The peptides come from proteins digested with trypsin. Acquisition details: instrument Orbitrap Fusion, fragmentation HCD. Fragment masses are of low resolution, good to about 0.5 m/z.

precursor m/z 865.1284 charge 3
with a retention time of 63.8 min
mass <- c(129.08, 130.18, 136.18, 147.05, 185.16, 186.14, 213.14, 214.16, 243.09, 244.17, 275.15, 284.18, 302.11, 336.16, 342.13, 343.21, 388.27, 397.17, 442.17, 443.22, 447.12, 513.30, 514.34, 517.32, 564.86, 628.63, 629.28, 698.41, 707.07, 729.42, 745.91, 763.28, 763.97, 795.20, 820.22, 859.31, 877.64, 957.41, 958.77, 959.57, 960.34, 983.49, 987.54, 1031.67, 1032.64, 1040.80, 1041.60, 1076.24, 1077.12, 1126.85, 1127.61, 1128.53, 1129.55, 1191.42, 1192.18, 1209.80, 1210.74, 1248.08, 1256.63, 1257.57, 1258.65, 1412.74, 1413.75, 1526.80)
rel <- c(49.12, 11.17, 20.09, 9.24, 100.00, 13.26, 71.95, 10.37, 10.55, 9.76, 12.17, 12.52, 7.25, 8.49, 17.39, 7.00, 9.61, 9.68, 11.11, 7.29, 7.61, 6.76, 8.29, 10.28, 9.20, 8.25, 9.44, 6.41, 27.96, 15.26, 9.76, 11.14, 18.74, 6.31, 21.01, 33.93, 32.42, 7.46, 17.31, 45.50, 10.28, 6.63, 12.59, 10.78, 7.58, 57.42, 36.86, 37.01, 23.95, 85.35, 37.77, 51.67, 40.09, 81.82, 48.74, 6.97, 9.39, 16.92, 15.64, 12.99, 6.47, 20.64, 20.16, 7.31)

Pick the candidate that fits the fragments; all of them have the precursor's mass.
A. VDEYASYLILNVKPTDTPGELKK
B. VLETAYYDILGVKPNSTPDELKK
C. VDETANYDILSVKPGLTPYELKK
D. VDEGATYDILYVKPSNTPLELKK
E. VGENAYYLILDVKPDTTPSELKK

B

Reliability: confident, 99%
Ion assignments: 147.05 (y1+), 275.15 (y2+), 388.27 (y3+), 517.32 (y4+), 729.42 (y6+), 1128.53 (y10+), 564.86 (y10++), 1256.63 (y11+), 629.28 (y11++), 1412.74 (y13+), 707.07 (y13++), 763.28 (y14++), 820.22 (y15++), 877.64 (y16++), 958.77 (y17++), 1040.80 (y18++), 1076.24 (y19++), 1126.85 (y20++), 1191.42 (y21++), 1248.08 (y22++), 213.14 (b2+), 342.13 (b3+), 514.34 (b5+), 129.08 (y1-H2O+), 185.16 (a2+), 1031.67 (y9+ or y18-H2O++), 859.31 (parent-H2O+++), 136.18 (Imm-Y), 1129.55 (y10+ isotope), 1257.57 (y11+ isotope), 1413.75 (y13+ isotope)